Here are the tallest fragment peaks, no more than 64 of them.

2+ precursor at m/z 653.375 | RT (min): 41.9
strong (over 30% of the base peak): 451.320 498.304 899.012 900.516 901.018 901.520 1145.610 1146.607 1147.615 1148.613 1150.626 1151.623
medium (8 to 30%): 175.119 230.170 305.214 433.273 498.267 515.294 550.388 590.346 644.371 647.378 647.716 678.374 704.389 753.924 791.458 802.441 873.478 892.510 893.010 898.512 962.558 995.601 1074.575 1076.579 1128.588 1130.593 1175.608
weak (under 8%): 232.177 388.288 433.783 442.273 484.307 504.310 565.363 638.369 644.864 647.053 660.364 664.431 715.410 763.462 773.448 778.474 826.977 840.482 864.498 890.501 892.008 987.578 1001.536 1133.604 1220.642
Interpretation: (tmtpro)-QASSIPVGSR [0.90]
Modified residues: a TMTpro tag on the N-terminus
Formula: C49[13C]7H97N15[15N]2O18
Calculated mass: 1304.7373 Da
Explained intensity: 16%
From protein: Tubulin-folding cofactor B (TBCB, Q99426)
Residues: 155-164
Peptide ends: one end was not made by the enzyme
Residues the ladder does not order: P6-V7, G8-S9
Labelled peaks:
- 791.458: b5
- 873.478: y9
- 433.273: b1
- 515.294: y5
- 678.374: b4
- 644.371: parent-H2O++
- 498.267: y5-NH3
- 305.214: intact tag
- 802.441: y8
- 175.119: y1
- 773.448: b5-H2O
- 644.864: parent-NH3++
- 504.310: b2
- 660.364: b4-H2O
- 763.462: a5
- 715.410: y7
- 987.578: b7

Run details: Sample organism: Homo sapiens. Cell pellets lysed in NP-40 buffer with protease and phosphatase inhibitors; 50 µg protein trypsin-digested, TMTpro labelled, fractionated, and analysed on an Orbitrap Fusion Lumos with MS2 acquisition. Digestion protease: trypsin. For these measurements the instrument was Orbitrap Fusion Lumos and fragmentation was done by HCD.